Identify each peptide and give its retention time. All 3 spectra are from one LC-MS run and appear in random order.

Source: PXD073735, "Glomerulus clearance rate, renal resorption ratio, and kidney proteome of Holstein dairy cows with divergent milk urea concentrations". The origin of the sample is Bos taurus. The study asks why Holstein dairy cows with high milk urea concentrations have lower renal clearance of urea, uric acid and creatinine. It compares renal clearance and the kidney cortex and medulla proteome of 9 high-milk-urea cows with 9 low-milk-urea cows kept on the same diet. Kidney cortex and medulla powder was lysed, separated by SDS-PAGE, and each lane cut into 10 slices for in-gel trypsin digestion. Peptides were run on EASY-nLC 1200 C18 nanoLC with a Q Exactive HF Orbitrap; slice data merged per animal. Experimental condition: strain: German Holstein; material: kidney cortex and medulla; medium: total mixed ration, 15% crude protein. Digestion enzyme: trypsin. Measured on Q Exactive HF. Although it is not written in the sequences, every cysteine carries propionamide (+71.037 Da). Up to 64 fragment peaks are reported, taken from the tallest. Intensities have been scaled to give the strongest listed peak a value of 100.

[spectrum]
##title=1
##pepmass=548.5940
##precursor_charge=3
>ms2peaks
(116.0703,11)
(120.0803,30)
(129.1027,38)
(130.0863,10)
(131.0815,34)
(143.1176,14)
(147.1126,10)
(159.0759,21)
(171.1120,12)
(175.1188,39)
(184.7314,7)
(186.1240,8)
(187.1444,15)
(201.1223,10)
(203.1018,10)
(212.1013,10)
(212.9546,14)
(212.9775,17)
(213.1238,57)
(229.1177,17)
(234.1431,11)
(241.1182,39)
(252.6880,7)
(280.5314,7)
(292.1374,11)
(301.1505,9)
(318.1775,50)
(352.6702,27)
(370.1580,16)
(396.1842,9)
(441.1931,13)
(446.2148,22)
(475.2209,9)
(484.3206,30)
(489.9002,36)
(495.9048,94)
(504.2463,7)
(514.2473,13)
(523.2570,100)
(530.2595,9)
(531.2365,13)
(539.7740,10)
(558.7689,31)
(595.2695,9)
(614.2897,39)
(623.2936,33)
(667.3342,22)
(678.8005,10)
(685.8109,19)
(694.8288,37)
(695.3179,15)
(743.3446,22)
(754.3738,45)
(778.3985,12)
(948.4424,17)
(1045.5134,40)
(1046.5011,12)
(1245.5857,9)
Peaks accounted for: y1+ +R = 175.1188, y5+ = 667.3342, y6+ +S = 754.3738, y7++ +H = 446.2148, y8+ +G = 948.4424, y9+ +P = 1045.5134, y9++ = 523.2570, y10++ +A = 558.7689, y11+ +E = 1245.5857, y11++ = 623.2936, y12++ +E(me) = 694.8288, y13++ +P = 743.3446, y13+++ = 495.9048, b2+ +AS = 159.0759, b13++ = 678.8005, y9-H2O++ = 514.2473, y11-H2O++ = 614.2897, y12-H2O++ = 685.8109, a2+ = 131.0815, int SL = 201.1223, int PE(me)-CO = 213.1238, int PE(me) = 241.1182, int PGH = 292.1374, int PE(me)E = 370.1580, int PE(me)EAPG = 595.2695
First choice: ASPE(me)EAPGHSYESLR (0.90)
Retention time: 31.8 min

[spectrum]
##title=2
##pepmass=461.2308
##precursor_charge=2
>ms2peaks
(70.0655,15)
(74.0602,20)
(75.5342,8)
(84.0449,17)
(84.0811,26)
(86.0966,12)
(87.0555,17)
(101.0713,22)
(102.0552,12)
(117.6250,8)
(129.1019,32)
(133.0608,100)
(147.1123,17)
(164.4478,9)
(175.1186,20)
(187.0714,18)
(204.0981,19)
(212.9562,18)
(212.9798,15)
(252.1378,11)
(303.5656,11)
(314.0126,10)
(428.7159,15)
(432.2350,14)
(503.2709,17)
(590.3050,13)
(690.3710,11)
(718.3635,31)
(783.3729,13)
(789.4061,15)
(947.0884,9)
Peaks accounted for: y1+ +N = 133.0608, y2+ +A = 204.0981, b3+ +RQF = 432.2350, b4+ +A = 503.2709, b4++ = 252.1378, b5+ +S = 590.3050, b6+ +Q = 718.3635, b7+ +A = 789.4061, y2-NH3+ = 187.0714, a6+ = 690.3710, Imm-Q-NH3 = 84.0449, Imm-N = 87.0555, Imm-Q = 101.0713
First choice: RQFASQAN (0.98)
Retention time: 11.1 min

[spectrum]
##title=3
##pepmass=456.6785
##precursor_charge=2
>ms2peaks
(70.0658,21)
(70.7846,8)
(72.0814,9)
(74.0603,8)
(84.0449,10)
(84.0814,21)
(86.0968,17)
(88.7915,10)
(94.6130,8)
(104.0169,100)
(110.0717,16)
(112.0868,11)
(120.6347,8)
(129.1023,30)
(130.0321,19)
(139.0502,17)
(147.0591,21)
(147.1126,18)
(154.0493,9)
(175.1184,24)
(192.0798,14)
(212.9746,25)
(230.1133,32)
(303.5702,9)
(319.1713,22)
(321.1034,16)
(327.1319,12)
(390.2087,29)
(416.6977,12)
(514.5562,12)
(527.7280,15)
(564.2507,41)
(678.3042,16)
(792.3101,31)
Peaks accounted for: y1+ +R = 175.1184, y3+ +GS = 319.1713, y4+ +A = 390.2087, y5+ +C = 564.2507, a1+ = 147.0591, a2+ = 321.1034, Imm-R-NH3 = 112.0868
First choice: CCCAGSR (0.98)
Retention time: 8.0 min